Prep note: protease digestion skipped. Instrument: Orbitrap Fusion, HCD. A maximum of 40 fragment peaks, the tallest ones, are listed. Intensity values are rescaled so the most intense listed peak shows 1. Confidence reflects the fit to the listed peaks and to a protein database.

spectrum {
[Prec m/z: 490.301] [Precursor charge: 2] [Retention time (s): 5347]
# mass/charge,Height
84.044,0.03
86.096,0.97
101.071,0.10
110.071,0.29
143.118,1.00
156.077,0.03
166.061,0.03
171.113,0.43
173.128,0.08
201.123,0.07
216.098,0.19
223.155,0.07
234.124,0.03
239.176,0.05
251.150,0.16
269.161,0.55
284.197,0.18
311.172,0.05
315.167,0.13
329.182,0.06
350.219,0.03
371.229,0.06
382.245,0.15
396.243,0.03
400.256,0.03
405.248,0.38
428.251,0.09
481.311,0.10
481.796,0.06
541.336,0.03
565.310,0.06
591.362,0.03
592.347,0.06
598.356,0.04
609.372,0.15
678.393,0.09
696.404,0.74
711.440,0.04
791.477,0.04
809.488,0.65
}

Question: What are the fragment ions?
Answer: y2 at 269.161; y3 at 382.245; y4 at 481.311; y5 at 609.372; y6 at 696.404; y7 at 809.488; y7 2+ at 405.248; b2 at 171.113; b3 at 284.197; b4 at 371.229; b6 at 598.356; b7 at 711.440; y2-H2O at 251.150; y5-NH3 at 592.347; y6-H2O at 678.393; y7-H2O at 791.477; y7-H2O 2+ at 396.243; a2 at 143.118; internal LS-CO at 173.128; internal LS at 201.123; internal SQ at 216.098; internal LSQ-H2O at 311.172; internal SQV at 315.167; internal LSQ at 329.182; internal VIH at 350.219; internal LSQV at 428.251; imm(Q-NH3) at 84.044; imm(L/I) at 86.096; imm(Q) at 101.071; imm(H) at 110.071

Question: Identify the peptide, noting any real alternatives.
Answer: GILSQVIHL
P(correct): 99%
Competing matches: n/a

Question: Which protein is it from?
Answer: HEAT repeat-containing protein 1 (HEATR1, Q9H583), residues 1781 to 1789.

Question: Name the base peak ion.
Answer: The signal at m/z 143.118 is annotated a2: the first 2 residues (GI), charge 1+, minus CO.

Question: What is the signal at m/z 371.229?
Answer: m/z: 371.229 | Ion: b4 | Description: the first 4 residues (GILS), charge 1+